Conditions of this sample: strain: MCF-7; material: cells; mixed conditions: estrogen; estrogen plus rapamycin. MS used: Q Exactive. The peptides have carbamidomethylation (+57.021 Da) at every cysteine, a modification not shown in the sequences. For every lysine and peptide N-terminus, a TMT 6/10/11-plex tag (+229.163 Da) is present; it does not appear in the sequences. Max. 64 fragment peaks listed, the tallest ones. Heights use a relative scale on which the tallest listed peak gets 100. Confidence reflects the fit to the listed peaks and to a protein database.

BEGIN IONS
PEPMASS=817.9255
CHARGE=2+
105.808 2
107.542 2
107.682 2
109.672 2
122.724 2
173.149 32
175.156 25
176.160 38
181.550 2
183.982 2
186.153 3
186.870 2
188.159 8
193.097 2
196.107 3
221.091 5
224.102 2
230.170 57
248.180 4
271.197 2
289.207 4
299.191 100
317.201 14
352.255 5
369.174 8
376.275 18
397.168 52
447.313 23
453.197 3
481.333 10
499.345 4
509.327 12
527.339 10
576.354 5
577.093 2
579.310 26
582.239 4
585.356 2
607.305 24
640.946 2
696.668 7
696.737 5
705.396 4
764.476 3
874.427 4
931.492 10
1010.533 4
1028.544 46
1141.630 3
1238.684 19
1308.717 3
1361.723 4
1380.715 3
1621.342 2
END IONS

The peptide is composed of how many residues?
The peptide has 10 residues.

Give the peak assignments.
mz,ion
376.275,y1
447.313,y2
576.354,y3
705.396,y4
931.492,y6
1028.544,y7
1141.630,y8
1238.684,y9
397.168,b1
607.305,b3
1010.533,y7-H2O
509.327,b3-H3PO4
369.174,a1
579.310,a3
453.197,internal-PPEE
582.239,internal-PPEEE
230.170,intact tag

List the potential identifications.
S(ph)PLPPEEEAK 0.99

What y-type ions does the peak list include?
y1, y2, y3, y4, y6, y7, y8 and y9.

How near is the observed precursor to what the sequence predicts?
The deviation from the calculated m/z of 817.9258 is -0.3 ppm.

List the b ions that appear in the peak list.
b1 and b3.